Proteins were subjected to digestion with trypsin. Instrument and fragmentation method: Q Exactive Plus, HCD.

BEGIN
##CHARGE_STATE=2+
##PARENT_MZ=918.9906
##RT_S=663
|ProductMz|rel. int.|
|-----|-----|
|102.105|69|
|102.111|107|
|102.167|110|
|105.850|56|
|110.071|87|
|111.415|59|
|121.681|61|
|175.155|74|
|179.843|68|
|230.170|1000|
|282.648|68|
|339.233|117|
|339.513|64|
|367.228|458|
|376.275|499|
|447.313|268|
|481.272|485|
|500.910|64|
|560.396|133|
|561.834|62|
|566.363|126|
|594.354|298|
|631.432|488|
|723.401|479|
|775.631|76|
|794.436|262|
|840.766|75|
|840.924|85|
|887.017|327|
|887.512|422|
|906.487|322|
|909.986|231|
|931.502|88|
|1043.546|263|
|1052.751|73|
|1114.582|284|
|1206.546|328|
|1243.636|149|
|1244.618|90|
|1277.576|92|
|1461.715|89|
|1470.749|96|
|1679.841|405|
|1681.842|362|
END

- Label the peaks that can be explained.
  110.07 = imm(H); 230.17 = tag ion; 339.23 = a1; 367.23 = b1; 376.28 = y1; 447.31 = y2; 481.27 = b2; 560.40 = y3; 566.36 = a3; 594.35 = b3; 631.43 = y4; 723.40 = b4; 794.44 = b5; 906.49 = y6; 909.99 = precursor-H2O^2+; 931.50 = b6; 1043.55 = y7; 1114.58 = y8; 1206.55 = b8; 1243.64 = y9; 1277.58 = b9; 1461.72 = b11; 1470.75 = y11

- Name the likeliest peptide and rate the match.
  (+229.16)-HNIEAHC(+57.02)DALAK(+229.16), probability 99%

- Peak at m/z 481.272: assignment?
  m/z 481.272 is due to b2, that is, the first 2 residues (HN), charge 1+.

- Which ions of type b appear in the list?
  b1, b2, b3, b4, b5, b6, b8, b9 and b11.

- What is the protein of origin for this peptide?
  23S rRNA (Guanosine(2251)-2'-O)-methyltransferase RlmB (rlmB, A0A5P6NHR2), residues 225 to 236; the same sequence is also encoded elsewhere (other genes: 1).

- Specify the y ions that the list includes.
  y1, y2, y3, y4, y6, y7, y8, y9 and y11.